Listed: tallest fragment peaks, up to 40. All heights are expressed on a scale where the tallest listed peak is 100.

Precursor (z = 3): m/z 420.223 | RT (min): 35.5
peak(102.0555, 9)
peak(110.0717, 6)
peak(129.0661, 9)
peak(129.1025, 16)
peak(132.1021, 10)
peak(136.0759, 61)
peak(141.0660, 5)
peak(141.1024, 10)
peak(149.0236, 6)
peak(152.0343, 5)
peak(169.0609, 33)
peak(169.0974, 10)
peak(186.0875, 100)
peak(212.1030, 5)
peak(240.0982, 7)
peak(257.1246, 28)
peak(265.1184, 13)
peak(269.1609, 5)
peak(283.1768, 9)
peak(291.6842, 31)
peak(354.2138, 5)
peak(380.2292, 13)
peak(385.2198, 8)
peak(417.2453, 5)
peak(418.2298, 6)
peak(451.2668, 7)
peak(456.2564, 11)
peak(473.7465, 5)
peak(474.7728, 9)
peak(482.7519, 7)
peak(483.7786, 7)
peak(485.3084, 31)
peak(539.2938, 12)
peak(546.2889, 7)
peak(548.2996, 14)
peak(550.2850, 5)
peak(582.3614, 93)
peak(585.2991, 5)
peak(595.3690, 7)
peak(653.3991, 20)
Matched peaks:
- 132.1021: y1 +L
- 269.1609: y2 +H
- 595.3690: y5 +ARV
- 483.7786: y8^2+ +ENK
- 548.2996: y9^2+ +E
- 474.7728: y8-H2O^2+
- 539.2938: y9-H2O^2+
- 265.1184: a2
- 102.0555: Imm-E
- 110.0717: Imm-H
- 136.0759: Imm-Y
Rank 1: YEENKARVHL, 99%
PTMs: none | Intensity explained: 23% | Bonds covered: 5 of 9 | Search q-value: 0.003

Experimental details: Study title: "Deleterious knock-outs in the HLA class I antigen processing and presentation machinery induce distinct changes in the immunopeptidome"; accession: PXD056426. The sample was sourced from Homo sapiens. Conditions of this sample: strain: HAP1; material: cultured cells; extract: HLA class I immunopeptides (W6/32 immunoprecipitation). Prep note: protease digestion skipped. Spectra from Q Exactive HF, fragmentation method HCD.